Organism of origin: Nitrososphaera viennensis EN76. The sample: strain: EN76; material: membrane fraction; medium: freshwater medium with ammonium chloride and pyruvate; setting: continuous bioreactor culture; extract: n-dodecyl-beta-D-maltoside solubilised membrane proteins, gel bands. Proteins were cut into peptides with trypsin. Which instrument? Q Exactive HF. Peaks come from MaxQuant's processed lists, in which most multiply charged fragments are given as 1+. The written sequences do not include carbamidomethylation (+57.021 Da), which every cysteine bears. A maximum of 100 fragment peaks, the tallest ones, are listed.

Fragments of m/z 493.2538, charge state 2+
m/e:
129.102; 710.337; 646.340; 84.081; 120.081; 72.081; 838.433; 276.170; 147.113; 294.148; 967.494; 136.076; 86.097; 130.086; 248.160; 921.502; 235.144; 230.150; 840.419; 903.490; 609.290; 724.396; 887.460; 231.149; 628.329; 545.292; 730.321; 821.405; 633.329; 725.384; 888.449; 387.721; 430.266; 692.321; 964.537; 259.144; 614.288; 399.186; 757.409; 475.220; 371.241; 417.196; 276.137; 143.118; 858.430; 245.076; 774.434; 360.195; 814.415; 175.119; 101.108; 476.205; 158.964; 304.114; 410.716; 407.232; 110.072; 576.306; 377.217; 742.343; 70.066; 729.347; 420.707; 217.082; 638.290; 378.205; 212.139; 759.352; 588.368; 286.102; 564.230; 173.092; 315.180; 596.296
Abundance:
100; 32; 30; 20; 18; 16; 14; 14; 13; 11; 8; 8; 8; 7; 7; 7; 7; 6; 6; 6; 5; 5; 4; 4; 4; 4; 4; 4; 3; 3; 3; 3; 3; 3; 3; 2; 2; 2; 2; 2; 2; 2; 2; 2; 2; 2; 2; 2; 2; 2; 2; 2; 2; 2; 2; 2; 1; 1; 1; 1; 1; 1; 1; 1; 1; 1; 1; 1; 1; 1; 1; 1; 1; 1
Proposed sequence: FKTDSIM(ox)K (confidence 99%)
Elemental formula: C43H72N10O14S
Theoretical neutral mass: 984.4950 Da
Cleavages seen: 6 of 7
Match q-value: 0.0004
Protein: Putative FeS cluster assembly protein sufD (sufD, A0A060HQN8)
Organism: Nitrososphaera viennensis
Residues whose order the peaks leave open: D4-S5
Peak annotations:
84.081,imm K-NH3
86.097,imm L/I
101.108,imm K
120.081,imm F
129.102,y1-H2O
130.086,y1-NH3
147.113,y1
230.150,y2-CH4SO
259.144,b2-NH3
276.137,y2-H2O
276.170,b2
286.102,internal TDS-H2O
294.148,y2
304.114,internal TDS
360.195,b3-NH3
377.217,b3
407.232,y3
410.716,y7-H2O^2
417.196,internal TDSI
430.266,y4-CH4SO
475.220,b4-NH3
545.292,y5-CH4SO
609.290,y5
646.340,y6-CH4SO
692.321,y6-H2O
710.337,y6
774.434,y7-CH4SO
821.405,y7-NH3
838.433,y7